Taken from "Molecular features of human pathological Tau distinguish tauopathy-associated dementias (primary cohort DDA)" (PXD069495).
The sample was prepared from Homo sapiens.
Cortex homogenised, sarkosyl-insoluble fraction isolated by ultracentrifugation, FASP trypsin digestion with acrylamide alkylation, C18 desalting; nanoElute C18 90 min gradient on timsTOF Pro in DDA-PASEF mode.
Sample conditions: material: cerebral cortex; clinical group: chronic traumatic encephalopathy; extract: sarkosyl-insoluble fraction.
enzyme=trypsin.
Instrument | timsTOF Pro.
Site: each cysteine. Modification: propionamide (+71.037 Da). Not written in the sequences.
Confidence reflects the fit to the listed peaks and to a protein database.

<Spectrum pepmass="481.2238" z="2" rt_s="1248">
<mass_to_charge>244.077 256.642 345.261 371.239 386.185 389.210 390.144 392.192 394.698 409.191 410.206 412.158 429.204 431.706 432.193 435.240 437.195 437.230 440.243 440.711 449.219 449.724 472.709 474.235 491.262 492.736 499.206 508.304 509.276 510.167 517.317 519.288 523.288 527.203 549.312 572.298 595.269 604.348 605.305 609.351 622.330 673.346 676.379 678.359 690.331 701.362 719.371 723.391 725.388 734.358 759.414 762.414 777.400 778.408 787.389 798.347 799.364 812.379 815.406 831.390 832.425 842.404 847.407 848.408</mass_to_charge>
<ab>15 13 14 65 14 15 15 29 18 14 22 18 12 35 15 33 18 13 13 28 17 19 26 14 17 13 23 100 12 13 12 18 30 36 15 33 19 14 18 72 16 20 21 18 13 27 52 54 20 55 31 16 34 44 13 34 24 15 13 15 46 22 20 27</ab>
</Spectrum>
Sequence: CNTHLM[Oxidation]R
Match probability: 0.55
Could also be: none
Measured neutral mass: 960.433 Da
Fragment assignments:
- y3-CH4SO, 371.239
- b3, 390.144
- y3, 435.240
- precursor-CH4SO^2, 449.219
- precursor-CH4SO^2 iso1, 449.724
- precursor-NH3^2, 472.709
- a4, 499.206
- b4, 527.203
- y4, 572.298
- y5-CH4SO, 609.351
- y5, 673.346
- y6-CH4SO, 723.391
- y6, 787.389